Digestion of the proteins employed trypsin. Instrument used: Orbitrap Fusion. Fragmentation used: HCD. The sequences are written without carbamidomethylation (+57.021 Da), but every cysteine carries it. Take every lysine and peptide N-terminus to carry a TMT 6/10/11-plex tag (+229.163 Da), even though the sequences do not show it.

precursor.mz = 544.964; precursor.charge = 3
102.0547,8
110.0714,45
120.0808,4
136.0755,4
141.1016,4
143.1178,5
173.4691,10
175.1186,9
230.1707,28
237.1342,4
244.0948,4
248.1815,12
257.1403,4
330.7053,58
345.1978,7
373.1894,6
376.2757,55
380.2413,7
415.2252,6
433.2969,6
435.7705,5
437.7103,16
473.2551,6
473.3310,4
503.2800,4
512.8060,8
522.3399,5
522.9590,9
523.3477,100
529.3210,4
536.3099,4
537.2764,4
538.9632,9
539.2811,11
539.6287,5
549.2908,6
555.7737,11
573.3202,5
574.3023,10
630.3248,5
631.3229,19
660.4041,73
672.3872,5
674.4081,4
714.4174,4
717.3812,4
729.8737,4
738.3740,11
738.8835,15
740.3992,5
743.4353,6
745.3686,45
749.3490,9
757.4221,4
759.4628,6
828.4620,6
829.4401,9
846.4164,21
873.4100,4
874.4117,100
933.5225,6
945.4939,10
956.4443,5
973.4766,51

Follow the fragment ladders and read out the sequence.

From precursor m/z 544.964 and charge 3+, the neutral mass comes to 1631.870 Da.

Reading the y ions from the C-terminus, with water plus a proton (19.018) as the start:
y1 376.2757: +357.2579 = K(+229.16)
y2 523.3477: +147.0720 = F
y3 660.4041: +137.0564 = H
y4 759.4628: +99.0587 = V
The gap from the last y ion to the whole peptide (MH+) is 873.41, which corresponds to an unread stretch

The b-ion series, read from the N-terminus, with a start of 1.007 (one proton):
b1 345.1978: +344.1905 = D with the terminal +229.16
b2 473.2551: +128.0573 = Q
b3 574.3023: +101.0472 = T
b4 631.3229: +57.0206 = G
b5 745.3686: +114.0457 = N
b6 874.4117: +129.0431 = E
b7 973.4766: +99.0649 = V
Going from the last b ion to the whole peptide (MH+ minus water): 641.39 = an unread stretch

Peptide matched to the spectrum: DQTGNEVHFK, computed mass 1631.867 Da.

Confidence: 99%
Labelled peaks:
y1 376.28
y2 523.35
y3 660.40
y3++ 330.71
y4 759.46
y4++ 380.24
b1 345.20
b2 473.26
b3 574.30
b4 631.32
b5 745.37
b6 874.41
b7 973.48
b8++ 555.77
b7-NH3 956.44
a6 846.42
p-H2O+++ 538.96
p-NH3+++ 539.28
int VH 237.13
int NE 244.09
imm. E 102.05
imm. H 110.07
imm. F 120.08
tag ion 230.17